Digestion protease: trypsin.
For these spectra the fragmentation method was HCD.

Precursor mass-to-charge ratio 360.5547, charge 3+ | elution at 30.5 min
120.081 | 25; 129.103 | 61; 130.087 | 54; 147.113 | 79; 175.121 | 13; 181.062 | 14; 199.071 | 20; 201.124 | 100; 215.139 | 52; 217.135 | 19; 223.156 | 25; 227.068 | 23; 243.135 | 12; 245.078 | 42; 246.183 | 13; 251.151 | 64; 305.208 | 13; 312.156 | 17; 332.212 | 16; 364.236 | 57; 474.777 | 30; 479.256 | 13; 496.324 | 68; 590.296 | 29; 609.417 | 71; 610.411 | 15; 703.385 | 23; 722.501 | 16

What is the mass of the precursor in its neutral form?
It is 1078.642 Da, since (m/z − 1.00728) × 3 gives that value.

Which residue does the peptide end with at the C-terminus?
That is lysine (K).

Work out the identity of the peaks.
[(147.113, "y1"), (246.183, "y2"), (496.324, "y4"), (609.417, "y5"), (305.208, "y5++"), (722.501, "y6"), (243.135, "b2"), (129.103, "y1-H2O"), (130.087, "y1-NH3"), (474.777, "y8-H2O++"), (703.385, "b6-H2O"), (215.139, "a2"), (223.156, "int(IH-CO)"), (227.068, "int(ED-H2O)"), (245.078, "int(ED)"), (251.151, "int(IH)"), (364.236, "int(IIH)")]

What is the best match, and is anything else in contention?
LEDIIHLVK
Certainty: 99%